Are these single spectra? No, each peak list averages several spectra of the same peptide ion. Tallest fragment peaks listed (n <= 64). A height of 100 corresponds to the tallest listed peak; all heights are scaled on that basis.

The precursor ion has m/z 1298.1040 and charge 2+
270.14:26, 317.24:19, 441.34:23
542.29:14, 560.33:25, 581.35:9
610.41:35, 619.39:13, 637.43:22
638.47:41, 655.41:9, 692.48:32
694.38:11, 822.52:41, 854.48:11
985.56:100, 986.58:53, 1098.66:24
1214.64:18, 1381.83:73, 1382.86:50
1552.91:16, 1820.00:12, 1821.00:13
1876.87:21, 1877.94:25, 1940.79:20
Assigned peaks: 270.14 [b3]; 317.24 [y3]; 441.34 [b5]; 542.29 [b6]; 637.43 [b7-H2O]; 638.47 [b7-NH3]; 655.41 [b7]; 694.38 [b8-H2O]; 822.52 [y7]; 985.56 [y8]; 986.58 [y8+i]; 1098.66 [y9]; 1214.64 [b13]; 1381.83 [y11]; 1382.86 [y11+i]; 1552.91 [y13]; 1876.87 [a18]; 1940.79 [y17]
Peptide call: GPDGNTIGPSM[+15.9949]GNPWIYMYPNGLK
Posterior probability: 0.90
Modifications: oxidation on M11
Chemical formula: C116H171N29O35S2
Calculated mass: 2594.1934 Da
Bond coverage: 10 of 23

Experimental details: The sample was prepared from Zea mays. Dissociation method: HCD. Low-resolution MS/MS; allow 0.5 m/z on fragment masses.